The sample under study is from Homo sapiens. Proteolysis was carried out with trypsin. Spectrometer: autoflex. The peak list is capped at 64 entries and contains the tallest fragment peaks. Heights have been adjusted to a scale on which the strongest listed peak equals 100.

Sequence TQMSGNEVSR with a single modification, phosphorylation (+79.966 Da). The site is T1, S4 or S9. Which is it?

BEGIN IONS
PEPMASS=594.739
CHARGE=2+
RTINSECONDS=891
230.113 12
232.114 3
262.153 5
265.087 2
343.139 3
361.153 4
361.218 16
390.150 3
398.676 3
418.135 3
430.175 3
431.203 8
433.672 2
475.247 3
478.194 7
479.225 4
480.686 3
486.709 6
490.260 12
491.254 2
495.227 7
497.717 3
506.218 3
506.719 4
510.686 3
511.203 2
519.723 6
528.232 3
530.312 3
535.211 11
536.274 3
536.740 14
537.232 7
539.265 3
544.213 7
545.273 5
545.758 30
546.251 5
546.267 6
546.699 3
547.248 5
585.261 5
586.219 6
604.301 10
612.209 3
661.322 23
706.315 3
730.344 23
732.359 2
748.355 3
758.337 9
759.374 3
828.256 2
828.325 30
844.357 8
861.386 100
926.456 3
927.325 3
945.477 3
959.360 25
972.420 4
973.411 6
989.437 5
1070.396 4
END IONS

Site assignment: S4 (TQMS(ph)GNEVSR). On the basis of b2 at 230.113, y7 at 828.325 and y8 at 959.360, the site that fits is S4, not T1. The observation of y3 at 361.218, y4 at 490.260 and y6 at 661.322 is consistent with S4 and inconsistent with S9.

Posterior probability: 99%
Marked peaks:
- 230.113: b2
- 262.153: y2
- 343.139: b3-H2O
- 361.153: b3
- 361.218: y3
- 430.175: b4-H3PO4
- 490.260: y4
- 495.227: y9-H3PO4++
- 535.211: y9-H2O++
- 544.213: y9++
- 586.219: parent-NH3++
- 604.301: y5
- 661.322: y6
- 730.344: y7-H3PO4
- 828.256: b7
- 828.325: y7
- 861.386: y8-H3PO4
- 927.325: b8
- 959.360: y8
- 989.437: y9-H3PO4
- 1070.396: y9-NH3